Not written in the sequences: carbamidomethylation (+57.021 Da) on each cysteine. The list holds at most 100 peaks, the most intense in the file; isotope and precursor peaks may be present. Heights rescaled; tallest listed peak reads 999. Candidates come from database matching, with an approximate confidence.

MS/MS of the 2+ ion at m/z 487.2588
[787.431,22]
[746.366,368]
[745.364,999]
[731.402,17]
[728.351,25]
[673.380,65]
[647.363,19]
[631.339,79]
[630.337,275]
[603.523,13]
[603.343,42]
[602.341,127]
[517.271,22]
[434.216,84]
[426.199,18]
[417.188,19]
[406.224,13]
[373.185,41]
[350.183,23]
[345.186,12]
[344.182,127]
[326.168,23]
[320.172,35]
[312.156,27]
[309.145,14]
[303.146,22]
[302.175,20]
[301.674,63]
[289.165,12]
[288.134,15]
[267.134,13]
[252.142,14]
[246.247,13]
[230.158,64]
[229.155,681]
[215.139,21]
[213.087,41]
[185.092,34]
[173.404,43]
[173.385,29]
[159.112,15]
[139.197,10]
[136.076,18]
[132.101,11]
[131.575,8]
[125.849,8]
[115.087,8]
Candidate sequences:
  YRNPVDPL (prob. 0.98)
Mods: none
Chemical formula: C44H68N12O13
Calculated mass: 972.5029 Da
Bond coverage: 5 of 7
Precursor neutral mass: 972.503 Da
Order not fixed by the main ion series: Y1-R2, P4-V5
Peak assignments:
* 132.101 = y1+
* 136.076 = imm(Y)
* 185.092 = DP-CO internal
* 213.087 = DP internal
* 229.155 = y2+
* 230.158 = y2+ M+1
* 303.146 = b2-NH3+
* 312.156 = PVD internal
* 320.172 = b2+
* 326.168 = y3-H2O+
* 344.182 = y3+
* 345.186 = y3+ M+1
* 373.185 = b6++
* 406.224 = a3+
* 417.188 = b3-NH3+
* 426.199 = NPVD internal
* 434.216 = b3+
* 602.341 = a5+
* 603.343 = a5+ M+1
* 630.337 = b5+
* 631.339 = b5+ M+1
* 745.364 = b6+
* 746.366 = b6+ M+1

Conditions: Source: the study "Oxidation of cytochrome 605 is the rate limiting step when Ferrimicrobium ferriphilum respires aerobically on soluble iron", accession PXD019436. Sample: Ferrimicrobium acidiphilum DSM 19497. Sample details: run type: fraction series; strain: DSM 19497; material: cells; fraction: basic reverse phase fraction 05. enzyme=trypsin. The fragmentation method was HCD, and the measurements were made on Orbitrap Fusion.